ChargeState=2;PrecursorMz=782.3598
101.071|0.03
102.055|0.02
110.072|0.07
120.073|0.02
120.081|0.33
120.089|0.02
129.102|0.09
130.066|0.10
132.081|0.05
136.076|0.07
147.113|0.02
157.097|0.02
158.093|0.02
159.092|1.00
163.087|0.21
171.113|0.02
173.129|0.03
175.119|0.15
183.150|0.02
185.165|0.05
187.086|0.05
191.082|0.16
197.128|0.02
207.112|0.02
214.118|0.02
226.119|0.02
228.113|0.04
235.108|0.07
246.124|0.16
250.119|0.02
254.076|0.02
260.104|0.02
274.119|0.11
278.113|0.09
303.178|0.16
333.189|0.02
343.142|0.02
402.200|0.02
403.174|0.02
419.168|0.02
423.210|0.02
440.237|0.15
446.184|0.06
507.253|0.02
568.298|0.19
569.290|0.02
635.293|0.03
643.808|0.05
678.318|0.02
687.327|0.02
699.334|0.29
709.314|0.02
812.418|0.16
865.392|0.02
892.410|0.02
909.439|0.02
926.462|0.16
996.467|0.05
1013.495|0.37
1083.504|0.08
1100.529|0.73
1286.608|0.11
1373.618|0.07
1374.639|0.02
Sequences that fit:
* (+43.01)-FSWSSNLMQHQR [highly likely, 85%]
Chemical formula: C67H98N22O20S
Calculated mass: 1562.7048 Da
Error: +0.1 ppm
Bonds covered: 11 of 11
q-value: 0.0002
Source protein: Zinc finger protein 787 (ZNF787, Q6DD87)
Residues the ladder does not order: none
Peak labels: 175.12 -> y1, 303.18 -> y2, 440.24 -> y3, 568.30 -> y4, 699.33 -> y5, 812.42 -> y6, 926.46 -> y7, 1013.50 -> y8, 507.25 -> y8²⁺, 1100.53 -> y9, 1286.61 -> y10, 643.81 -> y10²⁺, 687.33 -> y11²⁺, 191.08 -> b1, 278.11 -> b2, 865.39 -> b7, 158.09 -> y1-NH3, 423.21 -> y3-NH3, 909.44 -> y7-NH3, 996.47 -> y8-NH3, 1083.50 -> y9-NH3, 635.29 -> y10-NH3²⁺, 678.32 -> y11-H2O²⁺, 260.10 -> b2-H2O, 446.18 -> b3-H2O, 163.09 -> a1, 250.12 -> a2, 246.12 -> internal-SW-CO, 274.12 -> internal-SW, 402.20 -> internal-SSNL, 101.07 -> Q immonium, 110.07 -> H immonium, 120.08 -> F immonium, 159.09 -> W immonium

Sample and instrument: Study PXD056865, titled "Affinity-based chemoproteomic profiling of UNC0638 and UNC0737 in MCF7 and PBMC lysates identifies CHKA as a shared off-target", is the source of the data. The origin of the sample is Homo sapiens. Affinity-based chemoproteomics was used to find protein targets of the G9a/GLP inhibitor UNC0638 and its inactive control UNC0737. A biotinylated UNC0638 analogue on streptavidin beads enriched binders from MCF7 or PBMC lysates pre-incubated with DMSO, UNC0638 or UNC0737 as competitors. Experimental condition: strain: MCF7; material: whole cell lysate; extract: affinity pull-down on immobilised UNC0965 (biotinylated UNC0638). For digestion, trypsin was used. The data come from Q Exactive. These are deconvoluted peaks, so an ion of higher charge, the precursor included, can appear at its 1+ m/z.